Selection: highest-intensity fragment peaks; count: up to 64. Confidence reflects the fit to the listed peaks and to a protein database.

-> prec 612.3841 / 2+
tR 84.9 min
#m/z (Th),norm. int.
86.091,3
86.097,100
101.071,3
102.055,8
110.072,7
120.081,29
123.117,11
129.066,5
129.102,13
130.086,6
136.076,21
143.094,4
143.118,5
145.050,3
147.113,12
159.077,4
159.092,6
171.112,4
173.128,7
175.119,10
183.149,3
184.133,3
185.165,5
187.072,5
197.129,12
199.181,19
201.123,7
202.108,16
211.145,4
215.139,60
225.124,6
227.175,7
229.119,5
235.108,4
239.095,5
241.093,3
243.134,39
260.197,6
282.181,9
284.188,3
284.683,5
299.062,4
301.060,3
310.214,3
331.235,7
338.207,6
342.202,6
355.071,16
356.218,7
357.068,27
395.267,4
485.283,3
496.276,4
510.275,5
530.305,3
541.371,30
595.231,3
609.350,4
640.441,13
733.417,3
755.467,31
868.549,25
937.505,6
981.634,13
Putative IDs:
* EIIIDVPLALK (prob. 99%)
Chemical formula: C58H102N12O16 | Calculated mass: 1222.7537 Da | Cleavages seen: 8 of 10 | Residues the ladder does not order: E1-I2, P7-L8
Assigned peaks: {"147.113": "y1", "260.197": "y2", "331.235": "y3", "541.371": "y5", "640.441": "y6", "755.467": "y7", "868.549": "y8", "981.634": "y9", "243.134": "b2", "356.218": "b3", "129.102": "y1-18", "130.086": "y1-17", "225.124": "b2-18", "338.207": "b3-18", "102.055": "a1", "215.139": "a2", "183.149": "int PL-28", "197.129": "int VP", "199.181": "int II-28", "201.123": "int ID-28", "211.145": "int PL", "227.175": "int II", "229.119": "int ID", "282.181": "int PLA", "310.214": "int VPL", "342.202": "int IID", "395.267": "int PLAL", "86.097": "Imm-L/I"}

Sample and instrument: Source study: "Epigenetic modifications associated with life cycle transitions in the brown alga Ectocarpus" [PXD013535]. The sample derives from Ectocarpus siliculosus. Sample details: strain: Ec32; material: histones from isolated nuclei; extract: acid-extracted histones, SDS-PAGE gel band, protease digest. For digestion, trypsin was used. Which instrument and fragmentation? Q Exactive HF-X and HCD.